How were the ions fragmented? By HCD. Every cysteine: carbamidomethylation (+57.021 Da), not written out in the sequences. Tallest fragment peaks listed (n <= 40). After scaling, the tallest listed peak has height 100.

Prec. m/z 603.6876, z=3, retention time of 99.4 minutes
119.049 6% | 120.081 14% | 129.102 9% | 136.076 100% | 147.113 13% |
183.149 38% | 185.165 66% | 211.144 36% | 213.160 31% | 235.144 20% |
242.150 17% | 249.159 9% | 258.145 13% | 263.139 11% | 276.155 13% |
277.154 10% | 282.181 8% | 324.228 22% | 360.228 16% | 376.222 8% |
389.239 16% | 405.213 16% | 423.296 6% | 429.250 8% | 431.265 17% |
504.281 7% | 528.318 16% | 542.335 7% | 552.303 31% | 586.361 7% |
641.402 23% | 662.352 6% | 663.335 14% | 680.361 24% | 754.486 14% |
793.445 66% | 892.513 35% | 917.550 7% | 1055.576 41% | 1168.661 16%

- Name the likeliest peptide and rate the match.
  VLFAPIIYVLQYLEK
Estimated probability: 99%

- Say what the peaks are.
  y1 = 147.113 | y2 = 276.155 | y3 = 389.239 | y4 = 552.303 | y5 = 680.361 | y6 = 793.445 | y7 = 892.513 | y8 = 1055.576 | y9 = 1168.661 | b2 = 213.160 | b3 = 360.228 | b4 = 431.265 | b5 = 528.318 | b6 = 641.402 | b7 = 754.486 | b8 = 917.550 | y1-H2O = 129.102 | y2-H2O = 258.145 | y5-H2O = 662.352 | y5-NH3 = 663.335 | a2 = 185.165 | int. PI-CO = 183.149 | int. PI = 211.144 | int. YV-CO = 235.144 | int. LQ = 242.150 | int. IY-CO = 249.159 | int. YV = 263.139 | int. IY = 277.154 | int. API = 282.181 | int. PII = 324.228 | int. IYV = 376.222 | int. LQY = 405.213 | int. LFAP = 429.250 | int. YVLQ = 504.281 | int. PIIYV = 586.361 | imm F = 120.081 | imm Y = 136.076

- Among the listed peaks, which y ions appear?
  y1, y2, y3, y4, y5, y6, y7, y8 and y9.